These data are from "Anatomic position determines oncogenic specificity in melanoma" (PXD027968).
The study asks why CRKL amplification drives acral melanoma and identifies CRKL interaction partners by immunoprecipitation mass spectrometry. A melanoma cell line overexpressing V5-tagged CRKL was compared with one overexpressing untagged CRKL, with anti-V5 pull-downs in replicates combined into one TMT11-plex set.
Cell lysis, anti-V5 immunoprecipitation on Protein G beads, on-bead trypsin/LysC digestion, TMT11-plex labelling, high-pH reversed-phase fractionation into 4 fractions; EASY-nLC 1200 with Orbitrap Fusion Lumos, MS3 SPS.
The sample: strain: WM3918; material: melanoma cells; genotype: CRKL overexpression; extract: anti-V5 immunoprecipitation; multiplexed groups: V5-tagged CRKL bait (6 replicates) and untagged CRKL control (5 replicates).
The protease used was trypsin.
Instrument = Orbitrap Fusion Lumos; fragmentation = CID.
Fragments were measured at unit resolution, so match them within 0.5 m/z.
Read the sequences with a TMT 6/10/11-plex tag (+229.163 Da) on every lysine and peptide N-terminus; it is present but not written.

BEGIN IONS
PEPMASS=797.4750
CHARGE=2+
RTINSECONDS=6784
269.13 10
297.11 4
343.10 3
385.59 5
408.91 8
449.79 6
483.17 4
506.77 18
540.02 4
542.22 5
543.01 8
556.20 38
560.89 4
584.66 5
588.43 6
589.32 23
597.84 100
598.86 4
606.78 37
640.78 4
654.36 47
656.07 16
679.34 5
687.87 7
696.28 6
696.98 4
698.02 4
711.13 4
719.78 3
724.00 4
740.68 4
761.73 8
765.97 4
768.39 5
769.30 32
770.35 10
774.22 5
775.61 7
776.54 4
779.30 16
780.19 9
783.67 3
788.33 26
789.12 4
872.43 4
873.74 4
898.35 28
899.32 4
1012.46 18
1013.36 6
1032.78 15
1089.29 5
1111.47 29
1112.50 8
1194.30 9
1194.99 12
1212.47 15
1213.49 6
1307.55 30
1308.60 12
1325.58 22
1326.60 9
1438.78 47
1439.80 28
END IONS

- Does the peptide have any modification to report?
  No, there is none to report.

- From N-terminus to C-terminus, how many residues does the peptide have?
  Its length is 12 residues.

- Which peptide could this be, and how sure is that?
    IAELLENVTLIH, very high

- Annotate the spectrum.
  269.13 y2+, 343.10 b1+, 483.17 y4+, 656.07 b4+, 696.28 y6+, 769.30 b5+, 770.35 b5+ iso1, 788.33 parent-H2O++, 898.35 b6+, 899.32 b6+ iso1, 1012.46 b7+, 1013.36 b7+ iso1, 1111.47 b8+, 1112.50 b8+ iso1, 1212.47 b9+, 1213.49 b9+ iso1, 1307.55 b10-H2O+, 1325.58 b10+, 1326.60 b10+ iso1, 1438.78 b11+, 1439.80 b11+ iso1

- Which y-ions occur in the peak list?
  y2, y4 and y6.

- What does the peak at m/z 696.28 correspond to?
  The ion observed at m/z 696.28 is y6+. It represents the last 6 residues (NVTLIH), charge 1+.

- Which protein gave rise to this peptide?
  Ubiquitin carboxyl-terminal hydrolase 10 (USP10, Q14694), residues 396 to 407.